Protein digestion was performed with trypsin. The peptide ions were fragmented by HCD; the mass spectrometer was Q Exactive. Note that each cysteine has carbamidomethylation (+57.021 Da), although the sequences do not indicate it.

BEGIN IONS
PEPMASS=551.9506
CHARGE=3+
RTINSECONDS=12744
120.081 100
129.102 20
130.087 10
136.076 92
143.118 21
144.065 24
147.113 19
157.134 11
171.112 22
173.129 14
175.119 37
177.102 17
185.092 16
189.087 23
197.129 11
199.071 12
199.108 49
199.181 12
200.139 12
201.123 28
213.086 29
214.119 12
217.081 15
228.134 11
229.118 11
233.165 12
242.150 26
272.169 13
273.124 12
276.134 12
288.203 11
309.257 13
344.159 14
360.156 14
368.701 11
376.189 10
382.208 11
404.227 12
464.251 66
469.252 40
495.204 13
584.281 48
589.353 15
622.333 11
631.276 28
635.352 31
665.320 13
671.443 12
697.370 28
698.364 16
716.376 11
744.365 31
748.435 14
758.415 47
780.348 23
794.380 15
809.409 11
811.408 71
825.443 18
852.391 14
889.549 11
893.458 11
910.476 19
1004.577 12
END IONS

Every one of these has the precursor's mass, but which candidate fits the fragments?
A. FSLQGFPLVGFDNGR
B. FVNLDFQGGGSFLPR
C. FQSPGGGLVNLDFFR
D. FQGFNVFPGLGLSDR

Best fit: C
b and y ions matched in the spectrum: 1 for A, 2 for B, 9 for C and 2 for D.

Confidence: 99%
Peak assignments: {"imm. F": 120.08, "y1": 175.12, "int. GGL": 228.13, "b2": 276.13, "int. LDF": 376.19, "int. PGGGL": 382.21, "y3": 469.25, "y4": 584.28, "b7": 631.28, "y5": 697.37, "a8": 716.38, "b8": 744.37, "y6-NH3": 794.38, "y6": 811.41, "y7-NH3": 893.46, "y7": 910.48}